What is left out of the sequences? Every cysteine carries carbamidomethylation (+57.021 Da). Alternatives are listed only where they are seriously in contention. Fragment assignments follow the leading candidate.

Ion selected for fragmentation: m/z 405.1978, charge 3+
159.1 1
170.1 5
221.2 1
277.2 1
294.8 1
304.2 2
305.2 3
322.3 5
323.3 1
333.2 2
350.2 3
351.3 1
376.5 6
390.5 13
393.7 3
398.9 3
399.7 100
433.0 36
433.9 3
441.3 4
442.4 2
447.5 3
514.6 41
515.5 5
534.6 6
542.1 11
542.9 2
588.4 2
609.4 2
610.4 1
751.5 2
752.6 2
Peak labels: 322.3 -> a2 | 350.2 -> b2 | 376.5 -> y5 2+ | 433.0 -> y6 2+ | 441.3 -> y3 | 442.4 -> y3 M+1 | 514.6 -> y7 2+ | 588.4 -> y4
Sequence: WYLYFHER, probability 99%
Monoisotopic mass: 1212.5716 Da; Error: -0.0 ppm; Share of listed intensity explained: 36%; Cleavages seen: 5 of 7; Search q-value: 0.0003; Measured neutral mass: 1212.572 Da

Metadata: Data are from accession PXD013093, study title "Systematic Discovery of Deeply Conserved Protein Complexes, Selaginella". The sample material stems from Selaginella moellendorffii. Conditions of this sample: run type: fraction series; material: green tissue; extract: native protein extract, size exclusion chromatography; fraction: SEC fraction 30. For digestion, trypsin was used. Spectra were acquired on Orbitrap Fusion Lumos. MS2 resolution: low (0.5 m/z tolerance).